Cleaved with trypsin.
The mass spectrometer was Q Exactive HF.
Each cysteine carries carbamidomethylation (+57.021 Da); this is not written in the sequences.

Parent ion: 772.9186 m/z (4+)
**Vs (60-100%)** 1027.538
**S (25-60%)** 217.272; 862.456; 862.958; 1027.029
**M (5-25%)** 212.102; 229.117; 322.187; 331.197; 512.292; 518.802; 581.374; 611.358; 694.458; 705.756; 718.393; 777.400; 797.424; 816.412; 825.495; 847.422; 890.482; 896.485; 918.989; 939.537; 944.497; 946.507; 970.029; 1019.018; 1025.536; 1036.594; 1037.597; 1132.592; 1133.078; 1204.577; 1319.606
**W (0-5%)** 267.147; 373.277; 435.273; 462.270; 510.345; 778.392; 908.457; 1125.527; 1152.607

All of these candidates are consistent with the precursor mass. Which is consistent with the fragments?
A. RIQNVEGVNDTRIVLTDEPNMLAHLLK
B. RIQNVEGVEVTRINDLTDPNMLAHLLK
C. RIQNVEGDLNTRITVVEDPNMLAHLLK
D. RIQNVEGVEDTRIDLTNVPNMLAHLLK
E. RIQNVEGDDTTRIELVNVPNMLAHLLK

B, i.e. RIQNVEGVEVTRINDLTDPNMLAHLLK. Matched fragment ions of the b and y series: 14 for A, 17 for B, 14 for C, 15 for D and 13 for E.

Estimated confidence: 99%
Labelled peaks: {"212.102": "int. PN", "229.117": "int. VE", "322.187": "int. LAH", "373.277": "y_3", "510.345": "y_4", "512.292": "b_4", "518.802": "y_9++", "581.374": "y_5", "611.358": "b_5", "694.458": "y_6", "797.424": "b_7", "825.495": "y_7", "862.456": "b_15++", "862.958": "b_15++ iso1", "896.485": "b_8", "918.989": "b_16++", "939.537": "y_8", "1025.536": "b_9", "1027.029": "b_18++", "1027.538": "b_18++ iso1", "1036.594": "y_9", "1037.597": "y_9 iso1", "1132.592": "b_20++"}